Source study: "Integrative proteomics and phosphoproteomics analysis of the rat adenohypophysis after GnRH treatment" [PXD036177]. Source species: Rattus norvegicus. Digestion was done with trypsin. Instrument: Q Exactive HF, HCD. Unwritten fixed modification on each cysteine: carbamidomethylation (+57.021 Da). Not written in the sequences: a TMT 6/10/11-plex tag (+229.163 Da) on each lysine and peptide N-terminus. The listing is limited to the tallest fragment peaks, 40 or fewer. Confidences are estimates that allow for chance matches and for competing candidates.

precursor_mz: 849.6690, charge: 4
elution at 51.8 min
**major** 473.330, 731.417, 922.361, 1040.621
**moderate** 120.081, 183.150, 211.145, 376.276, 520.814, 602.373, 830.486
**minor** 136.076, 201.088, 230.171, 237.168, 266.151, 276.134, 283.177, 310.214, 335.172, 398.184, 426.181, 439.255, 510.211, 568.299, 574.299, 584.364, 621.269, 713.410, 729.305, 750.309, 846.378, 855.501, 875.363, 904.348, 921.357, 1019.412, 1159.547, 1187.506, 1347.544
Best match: CCAEGDPPACYGTVLAEFQPLVEEPK 90%
Modifications: only the fixed ones
Formula: C143[13C]8H233N33[15N]2O47S3
Calculated mass: 3394.6289 Da
Backbone bonds with an ion: 12 of 25
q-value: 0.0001
Protein match: Albumin (Alb, P02770)
Position in protein: 384-409
Peaks accounted for: imm(F) = 120.081 | imm(Y) = 136.076 | internal-PL-CO = 183.150 | internal-AE = 201.088 | internal-PL = 211.145 | cleaved tag = 230.171 | y2++ = 237.168 | internal-PPA = 266.151 | internal-FQ = 276.134 | internal-PLV = 310.214 | y1 = 376.276 | internal-PPAC = 426.181 | internal-PLVE = 439.255 | y2 = 473.330 | y7++ = 520.814 | internal-PLVEE = 568.299 | y3-H2O = 584.364 | y3 = 602.373 | b3 = 621.269 | y4-H2O = 713.410 | y4 = 731.417 | b4 = 750.309 | y5 = 830.486 | b6-H2O = 904.348 | b6 = 922.361 | b7 = 1019.412 | y7 = 1040.621 | b9 = 1187.506 | b10 = 1347.544